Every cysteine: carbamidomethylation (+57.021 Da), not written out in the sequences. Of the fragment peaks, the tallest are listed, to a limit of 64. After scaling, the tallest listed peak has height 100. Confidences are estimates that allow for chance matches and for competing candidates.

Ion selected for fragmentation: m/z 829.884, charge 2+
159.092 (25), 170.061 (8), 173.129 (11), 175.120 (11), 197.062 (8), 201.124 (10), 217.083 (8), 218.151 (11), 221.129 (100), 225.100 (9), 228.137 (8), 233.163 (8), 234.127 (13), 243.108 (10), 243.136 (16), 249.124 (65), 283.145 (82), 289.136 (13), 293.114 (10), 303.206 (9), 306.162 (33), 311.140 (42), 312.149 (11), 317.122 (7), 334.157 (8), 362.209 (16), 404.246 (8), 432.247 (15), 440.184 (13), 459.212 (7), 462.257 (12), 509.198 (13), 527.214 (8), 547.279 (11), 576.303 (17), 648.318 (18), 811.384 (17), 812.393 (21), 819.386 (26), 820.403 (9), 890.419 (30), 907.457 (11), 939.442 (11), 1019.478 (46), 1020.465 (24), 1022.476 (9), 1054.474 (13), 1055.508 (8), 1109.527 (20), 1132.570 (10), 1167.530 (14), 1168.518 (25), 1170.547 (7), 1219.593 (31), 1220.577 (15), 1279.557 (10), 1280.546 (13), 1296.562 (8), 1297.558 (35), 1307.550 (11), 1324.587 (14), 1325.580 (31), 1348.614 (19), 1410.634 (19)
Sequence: FYESIEANENDLSK [99%]
Calculated mass: 1657.7471 Da
Backbone bonds with an ion: 8 of 13
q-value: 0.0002
Observed mass: 1657.753 Da
Stretches of unproven order: F1-Y2, N8-E9, D11-K14
Fragment annotation:
* 283.145 = a2
* 1019.478 = y9
* 311.140 = b2
* 1219.593 = y11
* 890.419 = y8
* 819.386 = y7
* 1348.614 = y12
* 576.303 = y5
* 509.198 = b4-H2O
* 440.184 = b3
* 462.257 = y4
* 1132.570 = y10
* 527.214 = b4
* 459.212 = int ESIE
Probably co-isolated: TFLENNQYTDEGVK (2+, m/z 829.39): b2 249.124, b3 362.209, y4 432.247, y6 648.318, y7 811.384, y8 939.442, y10 1167.530

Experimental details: Sample details: organism: Plasmodium falciparum; strain: NF54; extract: streptavidin pull-down of biotinylated proteins; method: nanoLC-MS/MS Orbitrap Exploris 480 DDA positive mode. Proteins were subjected to digestion with trypsin. Frag. method: HCD.